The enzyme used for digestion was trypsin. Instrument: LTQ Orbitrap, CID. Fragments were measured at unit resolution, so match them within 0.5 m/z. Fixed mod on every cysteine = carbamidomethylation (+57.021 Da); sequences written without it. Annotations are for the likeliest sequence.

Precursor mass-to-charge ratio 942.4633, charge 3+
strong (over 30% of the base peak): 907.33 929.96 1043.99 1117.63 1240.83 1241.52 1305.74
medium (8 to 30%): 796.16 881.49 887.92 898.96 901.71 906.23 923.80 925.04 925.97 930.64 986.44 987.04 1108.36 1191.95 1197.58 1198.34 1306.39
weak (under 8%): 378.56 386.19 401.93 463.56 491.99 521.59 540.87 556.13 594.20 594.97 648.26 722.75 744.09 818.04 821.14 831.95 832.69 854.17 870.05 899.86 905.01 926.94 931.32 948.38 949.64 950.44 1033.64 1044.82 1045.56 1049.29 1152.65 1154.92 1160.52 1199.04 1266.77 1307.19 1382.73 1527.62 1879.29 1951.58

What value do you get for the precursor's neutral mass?
From (m/z − 1.00728) × 3 we get 2824.368 Da.

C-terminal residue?
Arginine, i.e. R.

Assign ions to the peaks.
401.93: y6++, 931.32: y7 +E, 722.75: y12++, 796.16: y13++ +F, 831.95: y14++ +A, 881.49: y15++ +V, 929.96: y16++ +P, 986.44: y17++ +I, 1043.99: y18++ +D, 1117.63: y19++ +F, 1197.58: y20++ +C, 1240.83: y21++ +S, 1305.74: y22++ +E, 854.17: b7

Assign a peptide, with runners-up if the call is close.
NTESCFDIPVAFGLDDLEETIRQR (0.90)

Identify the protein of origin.
Histidine biosynthesis bifunctional protein HisIE (hisI, A0A2T5IDB4), residues 97 to 120.

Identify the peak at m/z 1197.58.
The peak at m/z 1197.58 is assigned to y20++, which represents the last 20 residues (CFDIPVAFGLDDLEETIRQR), charge 2+.

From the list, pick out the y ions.
y6, y7, y12, y13, y14, y15, y16, y17, y18, y19, y20, y21 and y22.

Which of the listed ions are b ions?
b7.